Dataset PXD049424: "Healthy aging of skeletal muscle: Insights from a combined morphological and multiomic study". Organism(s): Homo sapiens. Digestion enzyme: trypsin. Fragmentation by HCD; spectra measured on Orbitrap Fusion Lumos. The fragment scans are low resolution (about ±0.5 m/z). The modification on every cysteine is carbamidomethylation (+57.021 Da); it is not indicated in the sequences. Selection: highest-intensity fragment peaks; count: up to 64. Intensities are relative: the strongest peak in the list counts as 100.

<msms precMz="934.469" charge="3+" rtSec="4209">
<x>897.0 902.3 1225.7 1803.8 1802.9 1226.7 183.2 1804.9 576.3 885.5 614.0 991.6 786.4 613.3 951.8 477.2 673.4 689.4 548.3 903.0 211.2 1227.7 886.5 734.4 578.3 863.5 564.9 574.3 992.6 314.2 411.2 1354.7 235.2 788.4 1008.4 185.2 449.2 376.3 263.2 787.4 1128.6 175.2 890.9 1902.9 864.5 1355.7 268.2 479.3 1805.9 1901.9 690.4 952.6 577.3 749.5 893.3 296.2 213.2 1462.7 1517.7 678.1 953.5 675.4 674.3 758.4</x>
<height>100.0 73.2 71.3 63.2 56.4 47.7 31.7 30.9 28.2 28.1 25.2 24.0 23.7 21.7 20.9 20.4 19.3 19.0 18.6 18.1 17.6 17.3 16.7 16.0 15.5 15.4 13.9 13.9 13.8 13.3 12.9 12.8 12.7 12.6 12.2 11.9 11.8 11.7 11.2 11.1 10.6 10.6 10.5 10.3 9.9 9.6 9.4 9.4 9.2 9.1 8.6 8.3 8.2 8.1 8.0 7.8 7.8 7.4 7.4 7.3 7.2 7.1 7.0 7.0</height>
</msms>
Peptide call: LPPSEYVIVPSTYEPHQEGEFILR via the M+1 peak
How sure: 0.60
Alternatives: other (confidence 0.40)
Observed mass: 2800.385 Da (M+1 peak)
Explained peaks:
902.3 → y15++
1225.7 → y10
1803.8 → y15 M+1
1802.9 → y15
1226.7 → y10 M+1
183.2 → a2
991.6 → y8
786.4 → b7
613.3 → y10++
951.8 → y16++
548.3 → y4
211.2 → b2
734.4 → y6
863.5 → y7
564.9 → y9++
992.6 → y8 M+1
1354.7 → y11
788.4 → b14++
1008.4 → y17++
787.4 → b7 M+1
1128.6 → y9
175.2 → y1
1902.9 → y16 M+1
864.5 → y7 M+1
1355.7 → y11 M+1
1901.9 → y16
1517.7 → y12
678.1 → y11++
758.4 → a7